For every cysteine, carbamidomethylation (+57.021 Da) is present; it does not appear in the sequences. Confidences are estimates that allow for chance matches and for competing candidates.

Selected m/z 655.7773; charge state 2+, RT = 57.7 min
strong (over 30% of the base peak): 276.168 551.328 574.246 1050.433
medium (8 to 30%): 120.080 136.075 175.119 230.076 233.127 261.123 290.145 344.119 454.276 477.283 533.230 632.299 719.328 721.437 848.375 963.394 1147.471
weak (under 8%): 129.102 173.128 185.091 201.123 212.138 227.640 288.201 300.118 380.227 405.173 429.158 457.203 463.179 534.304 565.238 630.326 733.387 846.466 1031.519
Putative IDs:
1. YPSDESVQDDR [very high, 99%]
Mods: none; Formula: C53H79N15O24; Precursor error: -1.7 ppm; Protein: Polyunsaturated fatty acid lipoxygenase ALOX15B (ALOX15B, O15296); Protein positions: 496-506; Precursor neutral mass: 1309.540 Da; Residues the ladder does not order: none
Peak annotations:
y10^2+ 574.246
y9 1050.433
y2 290.145
imm. Y 136.075
y8 963.394
y6 719.328
b2 261.123
a2 233.127
y1 175.119
y7 848.375
y10 1147.471
y4 533.230
y5 632.299
int PSD 300.118
int PSDE 429.158
y10-18^2+ 565.238
b4 463.179
y3 405.173
int PS 185.091

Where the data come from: Species sampled: Homo sapiens. Ions fragmented via HCD.